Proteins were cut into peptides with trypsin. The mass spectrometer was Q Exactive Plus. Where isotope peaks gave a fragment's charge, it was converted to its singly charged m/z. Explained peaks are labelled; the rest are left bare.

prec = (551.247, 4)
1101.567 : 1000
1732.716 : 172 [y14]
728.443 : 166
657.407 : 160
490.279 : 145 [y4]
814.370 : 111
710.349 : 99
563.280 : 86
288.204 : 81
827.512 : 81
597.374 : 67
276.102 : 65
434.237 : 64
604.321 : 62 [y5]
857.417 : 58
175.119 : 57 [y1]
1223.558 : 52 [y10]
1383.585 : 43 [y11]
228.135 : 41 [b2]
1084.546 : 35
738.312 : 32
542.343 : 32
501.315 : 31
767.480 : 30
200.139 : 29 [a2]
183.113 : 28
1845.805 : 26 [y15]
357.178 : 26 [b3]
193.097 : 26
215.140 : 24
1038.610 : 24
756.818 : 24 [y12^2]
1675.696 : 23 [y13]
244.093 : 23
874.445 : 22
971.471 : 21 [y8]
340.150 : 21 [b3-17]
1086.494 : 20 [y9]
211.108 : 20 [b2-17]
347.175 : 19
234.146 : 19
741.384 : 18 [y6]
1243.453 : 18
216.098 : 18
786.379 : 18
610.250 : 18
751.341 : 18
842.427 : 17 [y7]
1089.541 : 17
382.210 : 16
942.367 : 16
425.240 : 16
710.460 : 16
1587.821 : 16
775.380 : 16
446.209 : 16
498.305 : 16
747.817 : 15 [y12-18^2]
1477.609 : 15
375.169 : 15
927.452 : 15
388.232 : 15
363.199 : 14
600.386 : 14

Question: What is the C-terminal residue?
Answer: That is arginine (R).

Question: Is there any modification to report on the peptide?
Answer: Yes, the peptide carries carbamidomethylation on C8.

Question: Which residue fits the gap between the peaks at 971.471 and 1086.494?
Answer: That is a gap of 115.023, so it matches aspartate (D) (residue mass 115.027).

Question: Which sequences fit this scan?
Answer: LNELGYEC[Carbamidomethyl]HDETHNPAFR
Chance of being right: 99%
Other contenders: none in contention

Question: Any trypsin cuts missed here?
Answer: It has none.

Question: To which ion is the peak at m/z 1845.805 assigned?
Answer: The peak at m/z 1845.805 is the ion y15, which here means the last 15 residues (LGYECHDETHNPAFR), charge 1+.

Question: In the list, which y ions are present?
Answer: y1, y4, y5, y6, y7, y8, y9, y10, y11, y12, y13, y14 and y15.

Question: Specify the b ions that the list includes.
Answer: b2 and b3.